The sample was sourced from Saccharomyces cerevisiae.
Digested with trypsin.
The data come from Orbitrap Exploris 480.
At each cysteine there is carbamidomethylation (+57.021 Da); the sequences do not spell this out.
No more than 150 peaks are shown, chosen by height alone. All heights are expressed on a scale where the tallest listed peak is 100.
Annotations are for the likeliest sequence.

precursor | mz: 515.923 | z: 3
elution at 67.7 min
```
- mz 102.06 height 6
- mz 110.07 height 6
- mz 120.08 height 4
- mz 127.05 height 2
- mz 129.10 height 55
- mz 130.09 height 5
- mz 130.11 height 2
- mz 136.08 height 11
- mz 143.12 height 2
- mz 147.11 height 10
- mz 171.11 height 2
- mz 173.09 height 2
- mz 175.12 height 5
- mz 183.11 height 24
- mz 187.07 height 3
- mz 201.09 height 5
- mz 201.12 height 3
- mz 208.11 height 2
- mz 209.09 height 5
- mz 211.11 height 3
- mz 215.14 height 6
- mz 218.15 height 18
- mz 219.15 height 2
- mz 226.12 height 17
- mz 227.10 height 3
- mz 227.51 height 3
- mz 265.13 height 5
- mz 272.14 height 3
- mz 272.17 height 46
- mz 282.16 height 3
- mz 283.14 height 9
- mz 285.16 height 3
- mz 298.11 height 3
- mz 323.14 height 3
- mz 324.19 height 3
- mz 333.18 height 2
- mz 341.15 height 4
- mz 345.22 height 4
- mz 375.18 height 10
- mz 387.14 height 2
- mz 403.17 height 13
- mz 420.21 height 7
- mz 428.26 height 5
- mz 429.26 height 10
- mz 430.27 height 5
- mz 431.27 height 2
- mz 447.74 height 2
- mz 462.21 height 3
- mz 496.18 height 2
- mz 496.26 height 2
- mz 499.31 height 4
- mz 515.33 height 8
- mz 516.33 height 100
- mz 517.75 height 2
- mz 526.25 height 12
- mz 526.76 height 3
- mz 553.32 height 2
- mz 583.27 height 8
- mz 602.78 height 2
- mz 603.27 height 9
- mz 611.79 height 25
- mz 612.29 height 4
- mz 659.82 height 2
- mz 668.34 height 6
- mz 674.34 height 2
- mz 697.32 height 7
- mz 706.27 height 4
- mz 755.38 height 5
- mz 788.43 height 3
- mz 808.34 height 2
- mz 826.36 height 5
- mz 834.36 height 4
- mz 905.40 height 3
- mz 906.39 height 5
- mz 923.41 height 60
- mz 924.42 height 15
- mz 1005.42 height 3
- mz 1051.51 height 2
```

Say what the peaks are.
imm(E) 102.06 | y1-H2O 129.10 | y1-NH3 130.09 | y1-H2O 13C 130.11 | imm(Y) 136.08 | int(LG-CO) 143.12 | y1 147.11 | int(LG) 171.11 | a2 183.11 | int(DA) 187.07 | y2-NH3 201.12 | int(PE-H2O) 209.09 | b2 211.11 | y2 218.15 | int(PE) 227.10 | int(LGN) 285.16 | int(PEN-H2O) 323.14 | b3 324.19 | y3 333.18 | int(PEN) 341.15 | y4 420.21 | y8++ 462.21 | y9++ 526.25 | y9++ 13C 526.76 | y5 583.27 | y11-H2O++ 602.78 | y11-NH3++ 603.27 | y11++ 611.79 | y11++ 13C 612.29 | y6 697.32 | int(PENYSD) 706.27 | y7-H2O 808.34 | y7 826.36 | y8-H2O 905.40 | y8-NH3 906.39 | y8 923.41 | y8 13C 924.42 | y9 1051.51

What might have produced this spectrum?
[-17.0265]-QVLGNKPENYSDAK
Assignment confidence: 99%

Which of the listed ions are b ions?
b2 and b3.

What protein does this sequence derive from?
D-lactate dehydrogenase [cytochrome] 1, mitochondrial (DLD1, P32891), residues 116 to 129.

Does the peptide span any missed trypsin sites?
Zero missed sites.

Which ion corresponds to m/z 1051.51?
Peak at m/z 1051.51, assigned y9: the last 9 residues (KPENYSDAK), charge 1+.